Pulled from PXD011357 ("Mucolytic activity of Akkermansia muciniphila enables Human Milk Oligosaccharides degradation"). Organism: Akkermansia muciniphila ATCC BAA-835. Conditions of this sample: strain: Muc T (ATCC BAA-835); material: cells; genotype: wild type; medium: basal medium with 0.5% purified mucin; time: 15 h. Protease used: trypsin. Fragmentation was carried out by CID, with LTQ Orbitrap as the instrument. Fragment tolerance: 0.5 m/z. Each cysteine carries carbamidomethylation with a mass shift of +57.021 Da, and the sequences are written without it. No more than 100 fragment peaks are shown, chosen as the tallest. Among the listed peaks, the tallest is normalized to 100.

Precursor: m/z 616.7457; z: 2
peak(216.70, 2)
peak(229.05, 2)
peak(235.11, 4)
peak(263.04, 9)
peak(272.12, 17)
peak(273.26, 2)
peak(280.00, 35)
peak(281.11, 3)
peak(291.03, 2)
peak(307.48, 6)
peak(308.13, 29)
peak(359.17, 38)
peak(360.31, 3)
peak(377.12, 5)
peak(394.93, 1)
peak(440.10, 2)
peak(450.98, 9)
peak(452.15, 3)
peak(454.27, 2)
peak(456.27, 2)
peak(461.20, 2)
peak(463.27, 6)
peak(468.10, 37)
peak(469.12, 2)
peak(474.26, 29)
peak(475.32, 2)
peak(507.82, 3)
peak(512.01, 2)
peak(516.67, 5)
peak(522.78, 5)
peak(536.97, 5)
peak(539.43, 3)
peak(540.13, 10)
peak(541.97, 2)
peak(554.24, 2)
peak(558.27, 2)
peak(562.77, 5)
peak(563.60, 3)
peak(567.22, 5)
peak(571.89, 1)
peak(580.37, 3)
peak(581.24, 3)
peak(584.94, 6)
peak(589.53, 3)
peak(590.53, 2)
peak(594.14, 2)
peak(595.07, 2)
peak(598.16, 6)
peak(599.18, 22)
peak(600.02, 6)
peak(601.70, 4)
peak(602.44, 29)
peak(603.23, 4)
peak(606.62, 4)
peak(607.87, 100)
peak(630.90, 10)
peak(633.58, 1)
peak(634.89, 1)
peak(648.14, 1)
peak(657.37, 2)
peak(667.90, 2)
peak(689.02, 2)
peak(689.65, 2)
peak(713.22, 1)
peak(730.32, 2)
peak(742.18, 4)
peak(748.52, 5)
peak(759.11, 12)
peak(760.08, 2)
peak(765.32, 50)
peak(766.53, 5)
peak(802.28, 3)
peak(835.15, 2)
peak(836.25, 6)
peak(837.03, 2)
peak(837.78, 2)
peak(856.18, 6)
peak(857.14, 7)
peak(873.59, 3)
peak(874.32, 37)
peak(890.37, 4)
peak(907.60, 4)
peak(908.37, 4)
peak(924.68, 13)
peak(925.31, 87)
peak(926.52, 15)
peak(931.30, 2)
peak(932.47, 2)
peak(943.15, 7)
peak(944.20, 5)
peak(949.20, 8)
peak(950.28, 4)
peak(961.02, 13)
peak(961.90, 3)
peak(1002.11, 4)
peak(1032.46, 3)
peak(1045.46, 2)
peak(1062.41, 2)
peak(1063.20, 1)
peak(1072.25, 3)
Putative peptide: CFCYQDSPR [confident, 99%]
Mods: only the fixed ones
Chemical formula: C51H73N15O17S2
Backbone bonds with an ion: 6 of 8
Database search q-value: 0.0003
Protein: succinate dehydrogenase (Amuc_0985, B2UQS9)
Observed mass: 1231.477 Da
Annotation:
y2: 272.12
a2: 280.00
b2: 308.13
y3: 359.17
y3 iso1: 360.31
a3: 440.10
y4-H2O: 456.27
b3: 468.10
b3 iso1: 469.12
y4: 474.26
y4 iso1: 475.32
y5: 602.44
prec-H2O(2+): 607.87
b5-NH3: 742.18
b5: 759.11
b5 iso1: 760.08
y6: 765.32
b6-H2O: 856.18
b6-NH3: 857.14
b6: 874.32
y7-NH3: 908.37
y7: 925.31